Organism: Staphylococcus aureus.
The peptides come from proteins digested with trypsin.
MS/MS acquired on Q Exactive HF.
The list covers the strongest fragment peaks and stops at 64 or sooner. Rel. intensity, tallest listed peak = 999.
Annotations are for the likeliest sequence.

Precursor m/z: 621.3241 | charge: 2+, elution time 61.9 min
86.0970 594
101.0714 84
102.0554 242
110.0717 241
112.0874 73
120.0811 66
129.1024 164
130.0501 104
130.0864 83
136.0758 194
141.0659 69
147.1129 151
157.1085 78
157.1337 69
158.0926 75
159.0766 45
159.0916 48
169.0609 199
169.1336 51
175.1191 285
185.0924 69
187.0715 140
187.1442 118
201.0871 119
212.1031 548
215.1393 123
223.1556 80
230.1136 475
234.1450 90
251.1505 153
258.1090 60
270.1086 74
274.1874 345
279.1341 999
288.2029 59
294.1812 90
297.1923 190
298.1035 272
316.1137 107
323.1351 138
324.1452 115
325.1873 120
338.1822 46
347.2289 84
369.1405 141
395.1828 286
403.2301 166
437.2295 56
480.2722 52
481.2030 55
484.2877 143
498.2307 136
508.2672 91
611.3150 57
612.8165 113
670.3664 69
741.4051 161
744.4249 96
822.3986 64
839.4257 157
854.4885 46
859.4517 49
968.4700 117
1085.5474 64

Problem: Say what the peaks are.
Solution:
175.1191: y1 +R
274.1874: y2 +V
403.2301: y3 +E
744.4249: y6 +IID
859.4517: y7 +D
1085.5474: y9 +PE
498.2307: b4
611.3150: b5 +I
839.4257: b7 +ID
968.4700: b8 +E
157.1085: y1-H2O
158.0926: y1-NH3
481.2030: b4-NH3
822.3986: b7-NH3
612.8165: parent-NH3++
86.0970: imm. L/I
102.0554: imm. E
112.0874: imm. R-NH3

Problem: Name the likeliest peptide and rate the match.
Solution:
1. RPEDIIDEVR, 90%